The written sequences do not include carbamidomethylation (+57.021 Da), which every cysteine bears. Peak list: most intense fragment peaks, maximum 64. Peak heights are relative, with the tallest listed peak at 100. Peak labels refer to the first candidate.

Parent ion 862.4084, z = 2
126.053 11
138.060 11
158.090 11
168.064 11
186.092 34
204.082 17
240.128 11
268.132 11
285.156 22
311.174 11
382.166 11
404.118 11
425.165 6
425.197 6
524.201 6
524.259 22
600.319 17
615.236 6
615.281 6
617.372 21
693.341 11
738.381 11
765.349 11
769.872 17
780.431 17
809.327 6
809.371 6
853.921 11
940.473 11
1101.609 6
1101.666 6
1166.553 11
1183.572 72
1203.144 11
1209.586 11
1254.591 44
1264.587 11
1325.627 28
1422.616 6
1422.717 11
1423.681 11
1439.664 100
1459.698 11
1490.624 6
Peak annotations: 617.372 y5 | 780.431 y6 | 940.473 y7 | 1254.591 y10 | 1325.627 y11 | 1439.664 y12 | 769.872 y13++ | 285.156 b3 | 268.132 b3-NH3 | 382.166 b4-NH3 | 158.090 a2
ID: NAVNAANECYSINKR
P(correct): 99%
Alternative assignments: n/a
Mods: only the fixed ones | Molecular formula: C70H114N24O25S | Share of listed intensity explained: 42% | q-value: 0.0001 | Order not fixed by the main ion series: N1-A2, A6-E8, S11-R15

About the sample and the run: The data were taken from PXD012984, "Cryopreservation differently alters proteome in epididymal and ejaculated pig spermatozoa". The sample is from Sus scrofa domesticus. Sample details: material: spermatozoa. Digested with trypsin. The spectra were recorded on TripleTOF 5600.